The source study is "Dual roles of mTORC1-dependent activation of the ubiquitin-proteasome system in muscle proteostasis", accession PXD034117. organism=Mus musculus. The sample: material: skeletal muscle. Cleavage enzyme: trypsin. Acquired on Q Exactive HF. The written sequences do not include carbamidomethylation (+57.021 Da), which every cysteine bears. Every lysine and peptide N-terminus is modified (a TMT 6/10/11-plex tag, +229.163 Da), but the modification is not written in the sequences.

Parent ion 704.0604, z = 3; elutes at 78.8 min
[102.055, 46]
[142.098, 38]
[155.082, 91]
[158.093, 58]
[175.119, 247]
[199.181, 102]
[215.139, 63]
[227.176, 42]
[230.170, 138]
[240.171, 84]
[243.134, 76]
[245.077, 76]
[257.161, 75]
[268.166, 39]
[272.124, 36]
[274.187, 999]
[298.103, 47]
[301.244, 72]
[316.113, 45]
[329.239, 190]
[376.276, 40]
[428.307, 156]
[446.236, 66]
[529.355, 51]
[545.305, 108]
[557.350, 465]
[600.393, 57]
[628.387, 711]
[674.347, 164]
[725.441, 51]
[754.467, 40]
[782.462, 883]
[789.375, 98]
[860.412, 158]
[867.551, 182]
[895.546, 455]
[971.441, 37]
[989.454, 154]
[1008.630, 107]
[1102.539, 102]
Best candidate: VVEAPGIIIEADEVGDVR - very high, 99%
Chemical formula: C90[13C]4H157N22[15N]O31 | Calculated monoisotopic mass: 2109.1520 Da | Precursor mass error: +3.5 ppm | Intensity explained: 98% | Backbone bonds with an ion: 16 of 17 | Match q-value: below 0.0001 | Stretches of unproven order: G15-D16
Peak annotations: 102.055 = imm(E), 155.082 = internal-PG, 158.093 = y1-NH3, 175.119 = y1, 199.181 = internal-II-CO, 215.139 = internal-IE-CO, 227.176 = internal-II, 230.170 = intact tag, 243.134 = internal-IE, 245.077 = internal-DE, 257.161 = y2-NH3, 268.166 = internal-PGI, 272.124 = internal-VGD, 274.187 = y2, 298.103 = internal-EAD-H2O, 301.244 = a1, 316.113 = internal-EAD, 329.239 = b1, 428.307 = b2, 446.236 = y4, 529.355 = a3, 545.305 = y5, 557.350 = b3, 600.393 = a4, 628.387 = b4, 674.347 = y6, 725.441 = b5, 754.467 = a6, 782.462 = b6, 789.375 = y7, 860.412 = y8, 867.551 = a7, 895.546 = b7, 971.441 = y9-H2O, 989.454 = y9, 1008.630 = b8, 1102.539 = y10